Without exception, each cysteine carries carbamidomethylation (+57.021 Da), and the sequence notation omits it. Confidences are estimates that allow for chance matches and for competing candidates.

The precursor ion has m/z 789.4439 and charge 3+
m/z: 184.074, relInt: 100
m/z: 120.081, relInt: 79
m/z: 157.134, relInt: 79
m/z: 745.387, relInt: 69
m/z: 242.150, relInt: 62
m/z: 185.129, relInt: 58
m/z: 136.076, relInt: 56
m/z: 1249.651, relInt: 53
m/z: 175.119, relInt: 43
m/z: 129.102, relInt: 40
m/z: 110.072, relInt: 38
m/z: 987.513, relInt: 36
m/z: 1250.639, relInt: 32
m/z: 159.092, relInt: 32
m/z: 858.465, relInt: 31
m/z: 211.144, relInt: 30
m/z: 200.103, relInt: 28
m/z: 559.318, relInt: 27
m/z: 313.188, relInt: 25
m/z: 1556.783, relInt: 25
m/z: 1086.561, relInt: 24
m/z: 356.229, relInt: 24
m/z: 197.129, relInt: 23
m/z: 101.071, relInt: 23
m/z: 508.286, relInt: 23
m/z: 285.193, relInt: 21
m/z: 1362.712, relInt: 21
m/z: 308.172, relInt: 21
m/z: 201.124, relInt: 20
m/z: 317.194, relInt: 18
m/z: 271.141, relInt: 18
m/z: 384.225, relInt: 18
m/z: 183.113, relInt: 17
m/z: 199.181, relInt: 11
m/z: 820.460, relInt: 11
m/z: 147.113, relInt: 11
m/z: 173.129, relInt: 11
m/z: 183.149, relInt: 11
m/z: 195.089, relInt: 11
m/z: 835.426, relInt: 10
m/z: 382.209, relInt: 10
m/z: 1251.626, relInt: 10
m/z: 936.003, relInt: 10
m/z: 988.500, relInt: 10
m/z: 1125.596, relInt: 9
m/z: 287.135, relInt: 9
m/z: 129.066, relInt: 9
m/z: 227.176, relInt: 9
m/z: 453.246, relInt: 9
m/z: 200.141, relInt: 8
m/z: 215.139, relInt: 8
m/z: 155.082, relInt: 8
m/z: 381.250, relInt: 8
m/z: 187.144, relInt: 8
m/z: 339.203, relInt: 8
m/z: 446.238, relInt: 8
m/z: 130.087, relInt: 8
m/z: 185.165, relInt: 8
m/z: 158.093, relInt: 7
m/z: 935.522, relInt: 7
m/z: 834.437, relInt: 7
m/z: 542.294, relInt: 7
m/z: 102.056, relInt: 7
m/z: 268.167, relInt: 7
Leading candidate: LAGAALSLLGHIYVELGEIEAAR (confidence 0.99)
Modifications: none
Chemical formula: C107H176N28O32
Intensity explained: 60%
Backbone bonds with an ion: 14 of 22
Source protein: TPR domain-containing protein (NCU09382, Q7SCW2)
Precursor neutral mass: 2365.310 Da
Fragment ions:
m/z: 184.074, relInt: 100, label: n/a
m/z: 120.081, relInt: 79, label: n/a
m/z: 157.134, relInt: 79, label: a2
m/z: 745.387, relInt: 69, label: y7
m/z: 242.150, relInt: 62, label: b3
m/z: 185.129, relInt: 58, label: b2
m/z: 136.076, relInt: 56, label: immonium Y
m/z: 1249.651, relInt: 53, label: y11
m/z: 175.119, relInt: 43, label: y1
m/z: 129.102, relInt: 40, label: n/a
m/z: 110.072, relInt: 38, label: immonium H
m/z: 987.513, relInt: 36, label: y9
m/z: 1250.639, relInt: 32, label: n/a
m/z: 159.092, relInt: 32, label: n/a
m/z: 858.465, relInt: 31, label: y8
m/z: 211.144, relInt: 30, label: n/a
m/z: 200.103, relInt: 28, label: int(AGA)
m/z: 559.318, relInt: 27, label: y5
m/z: 313.188, relInt: 25, label: b4
m/z: 1556.783, relInt: 25, label: n/a
m/z: 1086.561, relInt: 24, label: n/a
m/z: 356.229, relInt: 24, label: a5
m/z: 197.129, relInt: 23, label: n/a
m/z: 101.071, relInt: 23, label: int(AG-CO)
m/z: 508.286, relInt: 23, label: n/a
m/z: 285.193, relInt: 21, label: a4
m/z: 1362.712, relInt: 21, label: y12
m/z: 308.172, relInt: 21, label: int(LGH)
m/z: 201.124, relInt: 20, label: int(LS)
m/z: 317.194, relInt: 18, label: y3
m/z: 271.141, relInt: 18, label: int(AGAA)
m/z: 384.225, relInt: 18, label: b5
m/z: 183.113, relInt: 17, label: int(LS-H2O)
m/z: 199.181, relInt: 11, label: int(LL-CO)
m/z: 820.460, relInt: 11, label: n/a
m/z: 147.113, relInt: 11, label: n/a
m/z: 173.129, relInt: 11, label: int(LS-CO)
m/z: 183.149, relInt: 11, label: n/a
m/z: 195.089, relInt: 11, label: int(GH)
m/z: 835.426, relInt: 10, label: n/a
m/z: 382.209, relInt: 10, label: n/a
m/z: 1251.626, relInt: 10, label: n/a
m/z: 936.003, relInt: 10, label: n/a
m/z: 988.500, relInt: 10, label: n/a
m/z: 1125.596, relInt: 9, label: n/a
m/z: 287.135, relInt: 9, label: n/a
m/z: 129.066, relInt: 9, label: int(AG)
m/z: 227.176, relInt: 9, label: int(LL)
m/z: 453.246, relInt: 9, label: n/a
m/z: 200.141, relInt: 8, label: n/a
m/z: 215.139, relInt: 8, label: n/a
m/z: 155.082, relInt: 8, label: n/a
m/z: 381.250, relInt: 8, label: n/a
m/z: 187.144, relInt: 8, label: n/a
m/z: 339.203, relInt: 8, label: n/a
m/z: 446.238, relInt: 8, label: y4
m/z: 130.087, relInt: 8, label: n/a
m/z: 185.165, relInt: 8, label: n/a
m/z: 158.093, relInt: 7, label: y1-NH3
m/z: 935.522, relInt: 7, label: y17^2+
m/z: 834.437, relInt: 7, label: n/a
m/z: 542.294, relInt: 7, label: y5-NH3
m/z: 102.056, relInt: 7, label: immonium E
m/z: 268.167, relInt: 7, label: n/a

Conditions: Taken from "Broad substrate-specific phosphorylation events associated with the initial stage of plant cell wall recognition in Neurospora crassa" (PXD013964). The sample was taken from Neurospora crassa. Conditions of this sample: strain: FGSC 2489; genotype: wild type; medium: Vogel's salts, pre-grown on 2% sucrose; treatment: cellobiose; dose: 0.5%; time: 2 minute. Enzymatic digestion was performed using trypsin. Recorded on Q Exactive.